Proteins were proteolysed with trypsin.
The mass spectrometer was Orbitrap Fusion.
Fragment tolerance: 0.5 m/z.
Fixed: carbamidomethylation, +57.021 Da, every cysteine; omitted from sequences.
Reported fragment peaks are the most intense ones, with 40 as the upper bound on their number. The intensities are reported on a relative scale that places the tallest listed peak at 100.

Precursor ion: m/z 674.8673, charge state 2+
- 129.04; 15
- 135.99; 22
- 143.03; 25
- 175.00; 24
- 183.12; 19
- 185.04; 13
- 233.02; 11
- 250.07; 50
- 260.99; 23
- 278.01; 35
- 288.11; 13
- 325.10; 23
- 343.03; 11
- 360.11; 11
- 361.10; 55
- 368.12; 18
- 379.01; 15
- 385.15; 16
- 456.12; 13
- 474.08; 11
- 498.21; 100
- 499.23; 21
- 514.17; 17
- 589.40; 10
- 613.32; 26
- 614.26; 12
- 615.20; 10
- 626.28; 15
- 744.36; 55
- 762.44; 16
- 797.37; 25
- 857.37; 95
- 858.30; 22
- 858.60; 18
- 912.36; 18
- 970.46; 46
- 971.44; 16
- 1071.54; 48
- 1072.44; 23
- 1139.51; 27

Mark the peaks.
175.00: y1, 288.11: y2, 385.15: y3, 498.21: y4, 613.32: y5, 744.36: y6, 857.37: y7, 970.46: y8, 1071.54: y9, 278.01: b2, 379.01: b3, 368.12: y3-NH3, 260.99: b2-NH3, 361.10: b3-H2O, 474.08: b4-H2O, 250.07: a2, 135.99: immonium Y, 499.23: y4 isotope, 614.26: y5 isotope, 858.30: y7 isotope, 971.44: y8 isotope, 1072.44: y9 isotope

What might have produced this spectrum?
NYTILMDLPLR (99%)